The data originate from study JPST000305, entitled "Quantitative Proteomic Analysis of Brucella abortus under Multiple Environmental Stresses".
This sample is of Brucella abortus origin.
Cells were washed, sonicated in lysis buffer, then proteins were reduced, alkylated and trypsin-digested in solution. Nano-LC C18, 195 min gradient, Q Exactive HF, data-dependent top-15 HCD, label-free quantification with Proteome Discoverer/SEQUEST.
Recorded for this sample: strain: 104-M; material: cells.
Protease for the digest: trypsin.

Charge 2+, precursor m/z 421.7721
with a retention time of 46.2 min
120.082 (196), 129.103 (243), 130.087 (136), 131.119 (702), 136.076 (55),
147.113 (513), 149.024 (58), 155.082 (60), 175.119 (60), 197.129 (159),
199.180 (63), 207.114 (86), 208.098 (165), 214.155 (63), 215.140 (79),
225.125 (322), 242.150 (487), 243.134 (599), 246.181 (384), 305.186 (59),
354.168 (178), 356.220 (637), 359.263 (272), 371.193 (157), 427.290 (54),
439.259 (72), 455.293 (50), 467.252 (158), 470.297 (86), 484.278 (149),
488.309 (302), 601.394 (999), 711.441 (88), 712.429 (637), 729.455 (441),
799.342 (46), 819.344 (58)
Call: LQIELVK (prob. 99%)
Mods: none
Molecular formula: C39H71N9O11
Calculated monoisotopic mass: 841.5273 Da
Mass error: +2.8 ppm
Cleavages seen: 6 of 6
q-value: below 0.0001
Source protein: ADP/GDP-polyphosphate phosphotransferase (BruAb1_0323, Q57F61)
Protein positions: 75-81
Protein's organism: Brucella abortus
Residues the ladder does not order: none
Marked peaks:
129.103: y1-H2O
130.087: y1-NH3
147.113: y1
214.155: a2
215.140: internal-IE-CO
225.125: b2-NH3
242.150: b2
243.134: internal-IE
246.181: y2
356.220: internal-IEL
359.263: y3
371.193: internal-QIE
467.252: b4-NH3
470.297: y4-H2O
484.278: b4
488.309: y4
601.394: y5
711.441: y6-H2O
712.429: y6-NH3
729.455: y6